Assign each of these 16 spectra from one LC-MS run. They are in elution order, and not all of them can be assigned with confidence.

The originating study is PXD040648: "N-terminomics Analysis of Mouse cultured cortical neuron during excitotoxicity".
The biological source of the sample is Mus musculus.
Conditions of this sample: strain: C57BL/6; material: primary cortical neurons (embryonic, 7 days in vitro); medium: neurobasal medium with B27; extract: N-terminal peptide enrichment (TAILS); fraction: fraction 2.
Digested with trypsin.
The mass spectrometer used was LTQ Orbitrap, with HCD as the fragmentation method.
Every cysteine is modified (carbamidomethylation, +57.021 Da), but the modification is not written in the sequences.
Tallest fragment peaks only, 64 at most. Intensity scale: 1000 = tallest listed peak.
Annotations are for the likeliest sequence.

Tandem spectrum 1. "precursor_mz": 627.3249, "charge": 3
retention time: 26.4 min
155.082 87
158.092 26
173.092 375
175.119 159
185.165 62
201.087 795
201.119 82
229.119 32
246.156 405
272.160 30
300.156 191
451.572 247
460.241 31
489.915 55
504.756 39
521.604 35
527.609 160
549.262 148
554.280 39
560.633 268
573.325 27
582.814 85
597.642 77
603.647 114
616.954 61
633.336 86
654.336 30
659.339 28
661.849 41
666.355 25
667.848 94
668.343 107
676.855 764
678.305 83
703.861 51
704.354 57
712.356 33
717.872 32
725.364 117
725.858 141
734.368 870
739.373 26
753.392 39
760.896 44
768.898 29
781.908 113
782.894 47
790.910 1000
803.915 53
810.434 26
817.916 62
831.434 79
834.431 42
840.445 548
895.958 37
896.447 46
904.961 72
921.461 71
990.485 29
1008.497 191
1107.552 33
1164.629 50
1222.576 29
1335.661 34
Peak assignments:
| m/z | ion |
|---|---|
| 175.119 | y1 +R |
| 246.156 | y2 +A |
| 549.262 | y5 +SSE |
| 678.305 | y6 +E |
| 834.431 | y7 +K(me2) |
| 921.461 | y8 +S |
| 1008.497 | y9 +S |
| 504.756 | y9(2+) |
| 1164.629 | y10 +K(me2) |
| 582.814 | y10(2+) |
| 633.336 | y11(2+) +T |
| 676.855 | y12(2+) +S |
| 734.368 | y13(2+) +D |
| 790.910 | y14(2+) +L |
| 527.609 | y14(3+) |
| 840.445 | y15(2+) +V |
| 560.633 | y15(3+) |
| 904.961 | y16(2+) +E |
| 603.647 | y16(3+) |
| 201.087 | b2 +AE |
| 300.156 | b3 +V |
| 666.355 | b12(2+) |
| 753.392 | b14(2+) +SS |
| 817.916 | b15(2+) +E |
| 158.092 | y1-NH3 |
| 990.485 | y9-H2O |
| 667.848 | y12-H2O(2+) |
| 668.343 | y12-NH3(2+) |
| 725.364 | y13-H2O(2+) |
| 725.858 | y13-NH3(2+) |
| 781.908 | y14-H2O(2+) |
| 831.434 | y15-H2O(2+) |
| 895.958 | y16-H2O(2+) |
| 896.447 | y16-NH3(2+) |
| 173.092 | a2 |
| 272.160 | a3 |
| 229.119 | EV internal |
| 460.241 | DSTK(me2) internal |
Sequence: AEVLDSTK(me2)SSK(me2)ESSEAR (confidence 0.90)

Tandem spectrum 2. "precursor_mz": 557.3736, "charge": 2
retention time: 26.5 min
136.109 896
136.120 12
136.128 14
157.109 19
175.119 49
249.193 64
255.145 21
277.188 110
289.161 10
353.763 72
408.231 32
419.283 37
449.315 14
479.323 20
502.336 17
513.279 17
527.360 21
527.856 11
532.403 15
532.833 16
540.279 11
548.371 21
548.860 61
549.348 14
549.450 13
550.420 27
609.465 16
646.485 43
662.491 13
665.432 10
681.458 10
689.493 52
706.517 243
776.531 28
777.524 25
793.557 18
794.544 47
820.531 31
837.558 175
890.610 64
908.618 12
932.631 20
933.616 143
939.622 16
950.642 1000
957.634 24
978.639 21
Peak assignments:
| m/z | ion |
|---|---|
| 175.119 | y1 +R |
| 289.161 | y2 +N |
| 449.315 | y3 +K(me2+4) |
| 609.465 | y4 +K(me2+4) |
| 706.517 | y5 +P |
| 353.763 | y5(2+) |
| 837.558 | y6 +M |
| 419.283 | y6(2+) |
| 950.642 | y7 +L |
| 277.188 | b2 +(me2+4)-ML |
| 408.231 | b3 +M |
| 665.432 | b5 +PK(me2+4) |
| 939.622 | b7 +K(me2+4)N |
| 157.109 | y1-H2O |
| 689.493 | y5-NH3 |
| 820.531 | y6-NH3 |
| 933.616 | y7-NH3 |
| 136.109 | a1 |
| 249.193 | a2 |
| 548.371 | precursor-H2O(2+) |
| 548.860 | precursor-NH3(2+) |
| 502.336 | LMPK(me2+4) internal |
| 532.403 | PK(me2+4)K(me2+4)N internal |
Sequence: (me2+4)-MLMPK(me2+4)K(me2+4)NR (confidence 0.90)

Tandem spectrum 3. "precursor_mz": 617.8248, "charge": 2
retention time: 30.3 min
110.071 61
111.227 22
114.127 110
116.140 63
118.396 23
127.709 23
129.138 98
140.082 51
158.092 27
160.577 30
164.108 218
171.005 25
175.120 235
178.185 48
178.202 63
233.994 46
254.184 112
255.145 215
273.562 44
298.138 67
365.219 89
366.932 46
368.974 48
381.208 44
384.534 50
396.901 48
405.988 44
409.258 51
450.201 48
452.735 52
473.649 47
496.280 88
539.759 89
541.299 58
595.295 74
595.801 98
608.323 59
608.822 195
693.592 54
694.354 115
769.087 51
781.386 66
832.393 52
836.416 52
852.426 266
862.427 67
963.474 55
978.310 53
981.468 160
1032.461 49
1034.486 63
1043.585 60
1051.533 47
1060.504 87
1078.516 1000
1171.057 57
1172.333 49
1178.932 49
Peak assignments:
| m/z | ion |
|---|---|
| 175.120 | y1 +R |
| 694.354 | y6 |
| 781.386 | y7 +S |
| 852.426 | y8 +A |
| 981.468 | y9 +E |
| 1078.516 | y10 +P |
| 539.759 | y10(2+) |
| 254.184 | b2 +K(me2)P |
| 541.299 | b5 +EAS |
| 862.427 | b8 +SFS |
| 963.474 | b9 +T |
| 158.092 | y1-NH3 |
| 255.145 | y2-NH3 |
| 1060.504 | y10-H2O |
| 365.219 | b3-H2O |
| 129.138 | a1 |
| 608.822 | precursor-H2O(2+) |
| 298.138 | PEA internal |
Sequence: K(me2)PEASSFSTPR (confidence 0.75); alternatively (me2)-KPEASSFSTPR (confidence 0.15)

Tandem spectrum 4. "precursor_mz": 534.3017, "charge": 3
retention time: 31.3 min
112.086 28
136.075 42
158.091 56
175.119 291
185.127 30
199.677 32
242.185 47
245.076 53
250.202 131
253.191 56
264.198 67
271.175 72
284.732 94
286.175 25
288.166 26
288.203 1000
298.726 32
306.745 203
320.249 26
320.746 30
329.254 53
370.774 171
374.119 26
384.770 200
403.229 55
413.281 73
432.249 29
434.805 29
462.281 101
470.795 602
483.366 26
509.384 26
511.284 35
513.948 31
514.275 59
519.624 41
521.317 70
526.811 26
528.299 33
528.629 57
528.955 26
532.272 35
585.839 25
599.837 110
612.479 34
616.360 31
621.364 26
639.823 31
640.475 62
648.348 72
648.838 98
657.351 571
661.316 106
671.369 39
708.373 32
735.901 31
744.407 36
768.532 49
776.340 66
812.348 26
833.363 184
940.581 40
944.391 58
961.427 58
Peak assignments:
| m/z | ion |
|---|---|
| 175.119 | y1 +R |
| 288.203 | y2 +L |
| 403.229 | y3 +D |
| 532.272 | y4 +E |
| 661.316 | y5 +E |
| 776.340 | y6 +D |
| 833.363 | y7 +G |
| 961.427 | y8 +Q |
| 744.407 | y12(2+) |
| 264.198 | b4(2+) |
| 640.475 | b5 +I |
| 768.532 | b6 +Q |
| 384.770 | b6(2+) |
| 413.281 | b7(2+) +G |
| 940.581 | b8 +D |
| 470.795 | b8(2+) |
| 599.837 | b10(2+) +EE |
| 657.351 | b11(2+) +D |
| 158.091 | y1-NH3 |
| 271.175 | y2-NH3 |
| 944.391 | y8-NH3 |
| 253.191 | b2-NH3 |
| 509.384 | b4-H2O |
| 462.281 | b8-NH3(2+) |
| 648.348 | b11-H2O(2+) |
| 648.838 | b11-NH3(2+) |
| 612.479 | a5 |
| 528.299 | precursor-H2O(3+) |
| 528.629 | precursor-NH3(3+) |
| 245.076 | DE internal |
| 374.119 | DEE internal |
| 112.086 | imm. R-NH3 |
Sequence: IK(me2)K(me2)TIQGDEEDLR (confidence 0.80); alternatively other (confidence 0.20)

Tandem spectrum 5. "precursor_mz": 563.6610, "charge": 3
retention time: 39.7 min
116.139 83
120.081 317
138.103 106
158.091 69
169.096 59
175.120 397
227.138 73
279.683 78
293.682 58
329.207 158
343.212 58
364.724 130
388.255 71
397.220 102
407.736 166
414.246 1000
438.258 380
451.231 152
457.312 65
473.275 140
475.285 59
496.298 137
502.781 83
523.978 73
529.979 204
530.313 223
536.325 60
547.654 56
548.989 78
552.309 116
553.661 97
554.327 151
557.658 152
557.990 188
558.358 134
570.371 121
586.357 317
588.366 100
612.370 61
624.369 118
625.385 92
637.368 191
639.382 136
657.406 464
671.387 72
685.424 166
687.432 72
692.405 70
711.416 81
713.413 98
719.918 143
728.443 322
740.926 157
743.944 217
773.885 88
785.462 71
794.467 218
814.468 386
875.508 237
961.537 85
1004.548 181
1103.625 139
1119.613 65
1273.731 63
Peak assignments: nothing assigned
Sequence: none found

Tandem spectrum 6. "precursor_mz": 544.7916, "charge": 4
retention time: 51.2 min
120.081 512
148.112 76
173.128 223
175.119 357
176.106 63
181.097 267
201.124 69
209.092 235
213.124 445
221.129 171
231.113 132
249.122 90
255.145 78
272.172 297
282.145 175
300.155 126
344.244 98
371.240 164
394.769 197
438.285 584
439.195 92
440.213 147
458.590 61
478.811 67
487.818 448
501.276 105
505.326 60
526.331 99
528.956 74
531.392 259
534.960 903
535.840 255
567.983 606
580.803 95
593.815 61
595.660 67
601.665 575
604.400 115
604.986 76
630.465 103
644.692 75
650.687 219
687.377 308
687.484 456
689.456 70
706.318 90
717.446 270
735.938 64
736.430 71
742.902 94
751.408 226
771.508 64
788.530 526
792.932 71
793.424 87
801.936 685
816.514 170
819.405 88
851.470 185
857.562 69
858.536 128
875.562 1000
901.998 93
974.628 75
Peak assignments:
| m/z | ion |
|---|---|
| 175.119 | y1 +R |
| 706.318 | y5 |
| 819.405 | y6 +L |
| 580.803 | y9(2+) +GQK(me2) |
| 687.377 | y11(2+) +GK(me2) |
| 458.590 | y11(3+) |
| 751.408 | y12(2+) +Q |
| 501.276 | y12(3+) |
| 801.936 | y13(2+) +T |
| 534.960 | y13(3+) |
| 851.470 | y14(2+) +V |
| 567.983 | y14(3+) |
| 901.998 | y15(2+) +T |
| 601.665 | y15(3+) |
| 650.687 | y16(3+) +F |
| 742.902 | y12-NH3(2+) |
| 792.932 | y13-H2O(2+) |
| 793.424 | y13-NH3(2+) |
| 209.092 | b2-H2O |
| 173.128 | TV-CO internal |
| 201.124 | TV internal |
| 221.129 | FT-CO internal |
| 231.113 | FT-H2O internal |
| 249.122 | FT internal |
| 120.081 | imm. F |
Sequence: EPFTVTQGK(me2)GQK(me2)LCEIER (confidence 0.85); alternatively other (confidence 0.15)

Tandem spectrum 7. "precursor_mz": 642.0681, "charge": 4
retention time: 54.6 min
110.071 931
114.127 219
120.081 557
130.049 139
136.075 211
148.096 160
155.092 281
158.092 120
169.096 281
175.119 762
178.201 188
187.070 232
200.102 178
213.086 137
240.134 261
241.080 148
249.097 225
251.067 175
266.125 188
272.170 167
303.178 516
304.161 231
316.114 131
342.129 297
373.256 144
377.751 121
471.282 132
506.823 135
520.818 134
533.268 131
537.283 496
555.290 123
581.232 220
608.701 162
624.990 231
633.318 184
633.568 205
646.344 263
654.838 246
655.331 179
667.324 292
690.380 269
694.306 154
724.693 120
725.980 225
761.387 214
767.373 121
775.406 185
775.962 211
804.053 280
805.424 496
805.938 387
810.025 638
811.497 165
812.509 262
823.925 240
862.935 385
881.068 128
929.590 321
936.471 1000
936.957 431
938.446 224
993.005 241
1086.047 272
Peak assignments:
| m/z | ion |
|---|---|
| 175.119 | y1 +R |
| 303.178 | y2 +Q |
| 533.268 | y4 +TE |
| 646.344 | y5 +I |
| 775.406 | y6 +E |
| 938.446 | y7 +Y |
| 690.380 | y10(2+) +K(me2)EK(me2) |
| 805.424 | y12(2+) +TE |
| 537.283 | y12(3+) |
| 862.935 | y13(2+) +D |
| 936.471 | y14(2+) +F |
| 993.005 | y15(2+) +I |
| 1086.047 | y17(2+) +GE |
| 767.373 | y18(3+) +E |
| 266.125 | b2 +HQ |
| 581.232 | b5 +EGE |
| 694.306 | b6 +I |
| 158.092 | y1-NH3 |
| 249.097 | b2-NH3 |
| 187.070 | EG internal |
| 316.114 | EGE internal |
| 110.071 | imm. H |
| 120.081 | imm. F |
| 136.075 | imm. Y |
Sequence: HQEGEIFDTEK(me2)EK(me2)YEITEQR (confidence 0.85); alternatively other (confidence 0.15)

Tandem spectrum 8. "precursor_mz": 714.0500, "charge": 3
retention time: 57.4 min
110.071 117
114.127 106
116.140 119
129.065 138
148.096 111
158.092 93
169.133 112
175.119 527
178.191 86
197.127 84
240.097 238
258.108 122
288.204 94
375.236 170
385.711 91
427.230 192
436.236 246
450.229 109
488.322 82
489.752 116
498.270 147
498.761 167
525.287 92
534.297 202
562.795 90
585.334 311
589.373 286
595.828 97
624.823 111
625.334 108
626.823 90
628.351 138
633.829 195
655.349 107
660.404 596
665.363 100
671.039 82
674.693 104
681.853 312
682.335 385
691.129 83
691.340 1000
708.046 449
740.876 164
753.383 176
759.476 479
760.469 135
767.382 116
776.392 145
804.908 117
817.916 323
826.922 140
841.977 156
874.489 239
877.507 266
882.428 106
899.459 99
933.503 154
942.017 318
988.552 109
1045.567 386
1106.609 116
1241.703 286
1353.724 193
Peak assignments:
| m/z | ion |
|---|---|
| 175.119 | y1 +R |
| 375.236 | y3 +LS |
| 488.322 | y4 +I |
| 589.373 | y5 +T |
| 660.404 | y6 +A |
| 759.476 | y7 +V |
| 874.489 | y8 +D |
| 988.552 | y9 +N |
| 1045.567 | y10 +G |
| 1241.703 | y12 +PV |
| 841.977 | y15(2+) +K(me2)RE |
| 877.507 | y16(2+) +A |
| 585.334 | y16(3+) |
| 942.017 | y17(2+) +E |
| 628.351 | y17(3+) |
| 671.039 | y18(3+) +Q |
| 258.108 | b2 +EQ |
| 385.711 | b6(2+) |
| 899.459 | b7 +E |
| 450.229 | b7(2+) |
| 498.761 | b8(2+) +P |
| 633.829 | b11(2+) +VGN |
| 691.340 | b12(2+) +D |
| 740.876 | b13(2+) +V |
| 776.392 | b14(2+) +A |
| 826.922 | b15(2+) +T |
| 158.092 | y1-NH3 |
| 1353.724 | y13-NH3 |
| 933.503 | y17-NH3(2+) |
| 240.097 | b2-H2O |
| 753.383 | b6-NH3 |
| 882.428 | b7-NH3 |
| 489.752 | b8-H2O(2+) |
| 624.823 | b11-H2O(2+) |
| 682.335 | b12-H2O(2+) |
| 767.382 | b14-H2O(2+) |
| 817.916 | b15-H2O(2+) |
| 708.046 | precursor-H2O(3+) |
| 169.133 | PV-CO internal |
| 197.127 | PV internal |
Sequence: EQEAK(me2)REPVGNDVATILSR (confidence 0.85); alternatively other (confidence 0.15)

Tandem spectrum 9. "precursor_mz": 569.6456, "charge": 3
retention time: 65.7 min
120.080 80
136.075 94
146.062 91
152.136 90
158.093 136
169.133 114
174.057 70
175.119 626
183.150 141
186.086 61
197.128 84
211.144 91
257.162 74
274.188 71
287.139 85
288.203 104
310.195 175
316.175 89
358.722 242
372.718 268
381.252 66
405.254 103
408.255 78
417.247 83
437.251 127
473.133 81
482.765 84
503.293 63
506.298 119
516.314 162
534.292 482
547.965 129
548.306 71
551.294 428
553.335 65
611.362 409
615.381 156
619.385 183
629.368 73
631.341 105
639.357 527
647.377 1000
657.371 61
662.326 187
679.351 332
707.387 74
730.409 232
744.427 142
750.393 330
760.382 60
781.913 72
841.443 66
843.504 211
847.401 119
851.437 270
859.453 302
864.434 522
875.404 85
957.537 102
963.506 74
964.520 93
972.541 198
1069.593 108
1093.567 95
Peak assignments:
| m/z | ion |
|---|---|
| 175.119 | y1 +R |
| 274.188 | y2 +V |
| 437.251 | y3 +Y |
| 551.294 | y4 +N |
| 679.351 | y5 +Q |
| 750.393 | y6 +A |
| 864.434 | y7 +N |
| 963.506 | y8 +V |
| 405.254 | b3 +TFK(me2) |
| 534.292 | b4 +E |
| 647.377 | b5 +L |
| 744.427 | b6 +P |
| 372.718 | b6(2+) |
| 843.504 | b7 +V |
| 957.537 | b8 +N |
| 158.093 | y1-NH3 |
| 257.162 | y2-NH3 |
| 662.326 | y5-NH3 |
| 847.401 | y7-NH3 |
| 629.368 | b5-H2O |
| 506.298 | a4 |
| 619.385 | a5 |
| 169.133 | PV-CO internal |
| 183.150 | LP-CO internal |
| 186.086 | NA internal |
| 197.128 | PV internal |
| 211.144 | LP internal |
| 120.080 | imm. F |
| 136.075 | imm. Y |
Sequence: TFK(me2)ELPVNAQNYVR (confidence 0.85); alternatively other (confidence 0.15)

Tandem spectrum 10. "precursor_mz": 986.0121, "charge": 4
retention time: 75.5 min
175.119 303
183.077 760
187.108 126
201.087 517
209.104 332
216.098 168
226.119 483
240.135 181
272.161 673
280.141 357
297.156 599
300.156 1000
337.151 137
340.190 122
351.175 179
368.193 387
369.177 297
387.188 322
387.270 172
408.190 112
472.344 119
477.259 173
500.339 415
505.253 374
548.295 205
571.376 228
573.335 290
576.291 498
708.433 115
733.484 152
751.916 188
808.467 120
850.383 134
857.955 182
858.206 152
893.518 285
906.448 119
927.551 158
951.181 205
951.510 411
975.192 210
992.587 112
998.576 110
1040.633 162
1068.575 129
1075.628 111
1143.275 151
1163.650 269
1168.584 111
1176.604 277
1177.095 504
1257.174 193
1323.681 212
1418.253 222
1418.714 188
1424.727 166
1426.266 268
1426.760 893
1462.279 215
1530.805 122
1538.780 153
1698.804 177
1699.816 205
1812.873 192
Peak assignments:
| m/z | ion |
|---|---|
| 175.119 | y1 +R |
| 1176.604 | y30(3+) |
| 201.087 | b2 +EA |
| 183.077 | b2-H2O |
Sequence: EALVTIRLLDVLCEMTSNTELLGYLQVFPGLM(ox)ER isolated at M+1 (confidence 0.15); alternatively EALVTIRLLDVLCEM(ox)TSNTELLGYLQVFPGLMER isolated at M+1 (confidence 0.15); alternatively other (confidence 0.70)

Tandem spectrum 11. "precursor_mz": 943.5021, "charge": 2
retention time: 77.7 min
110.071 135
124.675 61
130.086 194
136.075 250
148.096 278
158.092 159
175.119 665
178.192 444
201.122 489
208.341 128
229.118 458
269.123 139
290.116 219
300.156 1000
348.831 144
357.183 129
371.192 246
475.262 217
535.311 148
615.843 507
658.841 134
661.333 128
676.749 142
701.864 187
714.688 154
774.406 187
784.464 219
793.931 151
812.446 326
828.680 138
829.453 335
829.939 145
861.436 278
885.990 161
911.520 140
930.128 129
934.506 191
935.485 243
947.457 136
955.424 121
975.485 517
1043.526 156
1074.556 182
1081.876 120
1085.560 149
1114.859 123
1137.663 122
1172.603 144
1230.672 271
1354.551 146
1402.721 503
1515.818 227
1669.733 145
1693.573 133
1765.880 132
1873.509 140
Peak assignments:
| m/z | ion |
|---|---|
| 175.119 | y1 +R |
| 475.262 | y4 +TAQ |
| 661.333 | y6 +GE |
| 774.406 | y7 +L |
| 861.436 | y8 +S |
| 975.485 | y9 +N |
| 1074.556 | y10 +V |
| 1230.672 | y11 +K(me2) |
| 615.843 | y11(2+) |
| 1402.721 | y13 +GD |
| 701.864 | y13(2+) |
| 1515.818 | y14 +L |
| 793.931 | y15(2+) +A |
| 829.453 | y16(2+) +A |
| 885.990 | y17(2+) +L |
| 229.118 | b2 +DL |
| 300.156 | b3 +A |
| 371.192 | b4 +A |
| 812.446 | b8 |
| 911.520 | b9 +V |
| 158.092 | y1-NH3 |
| 357.183 | y3-NH3 |
| 201.122 | a2 |
| 934.506 | precursor-H2O(2+) |
Sequence: DLAALGDK(me2)VNSLGETAQR (confidence 0.90)

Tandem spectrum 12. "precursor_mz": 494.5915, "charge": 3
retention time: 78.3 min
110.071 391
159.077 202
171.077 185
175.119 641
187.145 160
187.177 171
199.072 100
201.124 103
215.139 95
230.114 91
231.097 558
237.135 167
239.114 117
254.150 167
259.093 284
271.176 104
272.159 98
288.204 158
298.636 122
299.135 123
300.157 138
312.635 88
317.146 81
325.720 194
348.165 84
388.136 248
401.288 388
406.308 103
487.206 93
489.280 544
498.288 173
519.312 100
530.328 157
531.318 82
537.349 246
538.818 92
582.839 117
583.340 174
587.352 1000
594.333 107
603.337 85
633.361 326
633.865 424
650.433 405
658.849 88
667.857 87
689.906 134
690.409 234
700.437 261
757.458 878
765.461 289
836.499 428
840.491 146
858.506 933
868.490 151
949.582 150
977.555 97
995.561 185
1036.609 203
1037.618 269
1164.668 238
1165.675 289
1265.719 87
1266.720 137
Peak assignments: nothing assigned
Sequence: unassigned

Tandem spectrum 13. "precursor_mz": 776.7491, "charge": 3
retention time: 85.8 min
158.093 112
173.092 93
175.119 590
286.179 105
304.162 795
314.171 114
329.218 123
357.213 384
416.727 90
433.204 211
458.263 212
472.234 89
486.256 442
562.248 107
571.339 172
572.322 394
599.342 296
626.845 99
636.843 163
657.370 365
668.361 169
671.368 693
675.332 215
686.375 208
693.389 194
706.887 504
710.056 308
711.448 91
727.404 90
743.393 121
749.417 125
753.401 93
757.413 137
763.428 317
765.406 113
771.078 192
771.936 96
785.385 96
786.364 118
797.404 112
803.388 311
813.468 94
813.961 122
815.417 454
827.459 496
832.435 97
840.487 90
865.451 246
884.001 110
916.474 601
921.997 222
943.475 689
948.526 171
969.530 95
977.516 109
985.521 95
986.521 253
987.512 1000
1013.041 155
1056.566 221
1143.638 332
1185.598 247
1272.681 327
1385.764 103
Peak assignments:
| m/z | ion |
|---|---|
| 175.119 | y1 +R |
| 304.162 | y2 +E |
| 433.204 | y3 +E |
| 562.248 | y4 +E |
| 675.332 | y5 +L |
| 803.388 | y6 +Q |
| 916.474 | y7 +L |
| 987.512 | y8 +A |
| 1143.638 | y9 +K(me2) |
| 572.322 | y9(2+) |
| 1272.681 | y10 +E |
| 636.843 | y10(2+) |
| 1385.764 | y11 +I |
| 693.389 | y11(2+) |
| 757.413 | y12(2+) +Q |
| 865.451 | y14(2+) +SE |
| 921.997 | y15(2+) +L |
| 986.521 | y16(2+) +E |
| 710.056 | y17(3+) +K(me2) |
| 357.213 | b3 +AEK(me2) |
| 486.256 | b4 +E |
| 599.342 | b5 +L |
| 686.375 | b6 +S |
| 815.417 | b7 +E |
| 943.475 | b8 +Q |
| 1056.566 | b9 +I |
| 1185.598 | b10 +E |
| 671.368 | b11(2+) +K(me2) |
| 706.887 | b12(2+) +A |
| 763.428 | b13(2+) +L |
| 827.459 | b14(2+) +Q |
| 884.001 | b15(2+) +L |
| 948.526 | b16(2+) +E |
| 1013.041 | b17(2+) +E |
| 158.093 | y1-NH3 |
| 785.385 | y6-H2O |
| 786.364 | y6-NH3 |
| 977.516 | y16-H2O(2+) |
| 668.361 | b6-H2O |
| 797.404 | b7-H2O |
| 173.092 | a2 |
| 329.218 | a3 |
| 458.263 | a4 |
| 771.078 | precursor-NH3(3+) |
| 286.179 | EK(me2) internal |
Sequence: AEK(me2)ELSEQIEK(me2)ALQLEEER (confidence 0.85); alternatively other (confidence 0.15)

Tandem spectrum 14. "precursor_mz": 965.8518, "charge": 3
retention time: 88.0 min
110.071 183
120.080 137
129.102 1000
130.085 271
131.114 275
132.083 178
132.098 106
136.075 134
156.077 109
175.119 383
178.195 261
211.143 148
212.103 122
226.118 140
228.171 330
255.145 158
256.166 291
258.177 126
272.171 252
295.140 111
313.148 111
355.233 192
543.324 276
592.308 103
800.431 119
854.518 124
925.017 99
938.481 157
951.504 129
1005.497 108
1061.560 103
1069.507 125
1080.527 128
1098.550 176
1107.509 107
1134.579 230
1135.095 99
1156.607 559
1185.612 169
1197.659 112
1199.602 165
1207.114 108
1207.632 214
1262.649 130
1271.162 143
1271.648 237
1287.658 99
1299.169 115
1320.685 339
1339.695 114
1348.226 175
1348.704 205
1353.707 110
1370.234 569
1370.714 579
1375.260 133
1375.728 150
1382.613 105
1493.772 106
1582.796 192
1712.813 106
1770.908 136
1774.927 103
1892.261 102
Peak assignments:
| m/z | ion |
|---|---|
| 175.119 | y1 +R |
| 272.171 | y2 +P |
| 543.324 | y5 +GLT |
| 800.431 | y8 +GAE |
| 1098.550 | y11 +PSN |
| 1199.602 | y12 +T |
| 1156.607 | y22(2+) |
| 1207.114 | y23(2+) +T |
| 1271.162 | y24(2+) +Q |
| 1320.685 | y25(2+) +V |
| 1370.234 | y26(2+) +V |
| 256.166 | b2 +(me2)-QV |
| 355.233 | b3 +V |
| 255.145 | y2-NH3 |
| 1080.527 | y11-H2O |
| 1582.796 | y15-NH3 |
| 1770.908 | y17-NH3 |
| 1262.649 | y24-NH3(2+) |
| 129.102 | a1 |
| 228.171 | a2 |
| 212.103 | PN internal |
| 295.140 | TPN-H2O internal |
| 313.148 | TPN internal |
| 120.080 | imm. F |
Sequence: (me2)-QVVQTPNTVLSTPFRTPSNGAEGLTPR (confidence 0.40); alternatively other (confidence 0.60)

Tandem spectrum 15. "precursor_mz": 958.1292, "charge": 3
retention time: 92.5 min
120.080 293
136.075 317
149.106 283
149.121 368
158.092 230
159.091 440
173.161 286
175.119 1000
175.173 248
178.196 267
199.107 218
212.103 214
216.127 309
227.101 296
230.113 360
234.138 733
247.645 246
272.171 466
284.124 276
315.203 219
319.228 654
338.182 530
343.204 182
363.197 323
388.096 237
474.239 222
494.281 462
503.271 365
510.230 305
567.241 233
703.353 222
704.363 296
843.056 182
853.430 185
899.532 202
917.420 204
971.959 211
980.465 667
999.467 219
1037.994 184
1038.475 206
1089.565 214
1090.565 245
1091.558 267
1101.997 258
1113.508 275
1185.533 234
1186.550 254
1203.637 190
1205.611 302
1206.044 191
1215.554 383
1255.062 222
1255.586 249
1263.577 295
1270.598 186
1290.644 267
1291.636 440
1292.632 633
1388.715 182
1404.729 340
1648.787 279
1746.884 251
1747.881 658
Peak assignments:
| m/z | ion |
|---|---|
| 175.119 | y1 +R |
| 338.182 | y2 +Y |
| 494.281 | y3 +R |
| 247.645 | y3(2+) |
| 980.465 | y17(2+) |
| 1101.997 | y20(2+) +GAD |
| 1263.577 | y23(2+) +PPE |
| 234.138 | b3 +(me2+4)-GSG |
| 158.092 | y1-NH3 |
| 999.467 | y7-NH3 |
| 1113.508 | y8-NH3 |
| 971.959 | y17-NH3(2+) |
| 1206.044 | y22-H2O(2+) |
| 1255.062 | y23-NH3(2+) |
| 216.127 | b3-H2O |
| 149.121 | a2 |
| 284.124 | PEG internal |
| 567.241 | PPEGAD internal |
| 120.080 | imm. F |
| 136.075 | imm. Y |
Sequence: (me2+4)-GSGLPPEGADGSGVSELEANPFYDRYR (confidence 0.40); alternatively other (confidence 0.60)

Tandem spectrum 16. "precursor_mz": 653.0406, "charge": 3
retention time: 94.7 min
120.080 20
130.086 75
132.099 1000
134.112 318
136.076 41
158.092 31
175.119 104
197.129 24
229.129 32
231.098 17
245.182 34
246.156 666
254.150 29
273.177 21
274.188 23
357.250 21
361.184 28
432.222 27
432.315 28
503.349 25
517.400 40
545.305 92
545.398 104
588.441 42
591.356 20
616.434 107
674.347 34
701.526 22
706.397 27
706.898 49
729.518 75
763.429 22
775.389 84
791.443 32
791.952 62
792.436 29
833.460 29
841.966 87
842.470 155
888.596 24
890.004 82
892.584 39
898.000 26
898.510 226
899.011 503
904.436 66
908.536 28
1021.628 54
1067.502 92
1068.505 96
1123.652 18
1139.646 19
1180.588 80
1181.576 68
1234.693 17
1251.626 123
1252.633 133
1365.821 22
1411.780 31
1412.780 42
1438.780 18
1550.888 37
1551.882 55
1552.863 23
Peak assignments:
| m/z | ion |
|---|---|
| 175.119 | y1 +R |
| 246.156 | y2 +A |
| 361.184 | y3 +D |
| 432.222 | y4 +A |
| 545.305 | y5 +L |
| 674.347 | y6 +E |
| 775.389 | y7 +T |
| 904.436 | y8 +E |
| 1067.502 | y9 +Y |
| 1180.588 | y10 +L |
| 1251.626 | y11 +A |
| 1411.780 | y12 +K(me2+4) |
| 706.397 | y12(2+) |
| 791.443 | y14(2+) +GL |
| 841.966 | y15(2+) +T |
| 898.510 | y16(2+) +L |
| 158.092 | y1-NH3 |
| 229.129 | y2-NH3 |
| 833.460 | y15-NH3(2+) |
| 890.004 | y16-NH3(2+) |
| 134.112 | a1 |
| 231.098 | ET internal |
| 432.315 | TGLK(me2+4) internal |
| 136.076 | imm. Y |
| 842.470 | y15(2+) isotope |
| 1068.505 | y9 isotope |
| 1252.633 | y11 isotope |
| 1412.780 | y12 isotope |
Sequence: (me2+4)-ELTGLK(me2+4)ALYETELADAR (confidence 0.90)